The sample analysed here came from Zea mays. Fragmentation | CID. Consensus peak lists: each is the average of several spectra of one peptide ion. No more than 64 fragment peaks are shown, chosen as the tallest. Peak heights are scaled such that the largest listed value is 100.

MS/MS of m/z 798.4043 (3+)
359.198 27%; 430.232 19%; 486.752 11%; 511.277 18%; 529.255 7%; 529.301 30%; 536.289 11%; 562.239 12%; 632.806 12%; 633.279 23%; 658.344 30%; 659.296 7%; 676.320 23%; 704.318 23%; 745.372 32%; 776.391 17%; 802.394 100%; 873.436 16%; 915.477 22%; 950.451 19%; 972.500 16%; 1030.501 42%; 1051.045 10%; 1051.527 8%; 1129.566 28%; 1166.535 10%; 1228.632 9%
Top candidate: YEPTAAAVFSQVVDLGSEVASPR
How sure: confident
Runners-up: -
Formula: C106H165N27O36
Calculated monoisotopic mass: 2392.1911 Da
Matched intensity: 80%
Cleavages seen: 15 of 22
Order not shown by the fragments: Y1-E2, P3-A5, V8-F9, S10-Q11, S21-R23
Annotation:
359.198 27% "y3"; 430.232 19% "y4"; 486.752 11% "unassigned"; 511.277 18% "internal-PTAAAV"; 529.255 7% "unassigned"; 529.301 30% "y5"; 536.289 11% "unassigned"; 562.239 12% "b5"; 632.806 12% "unassigned"; 633.279 23% "b6"; 658.344 30% "y6"; 659.296 7% "unassigned"; 676.320 23% "a7"; 704.318 23% "b7"; 745.372 32% "y7"; 776.391 17% "unassigned"; 802.394 100% "y8"; 873.436 16% "unassigned"; 915.477 22% "y9"; 950.451 19% "b9"; 972.500 16% "unassigned"; 1030.501 42% "y10"; 1051.045 10% "y21++"; 1051.527 8% "unassigned"; 1129.566 28% "y11"; 1166.535 10% "unassigned"; 1228.632 9% "y12"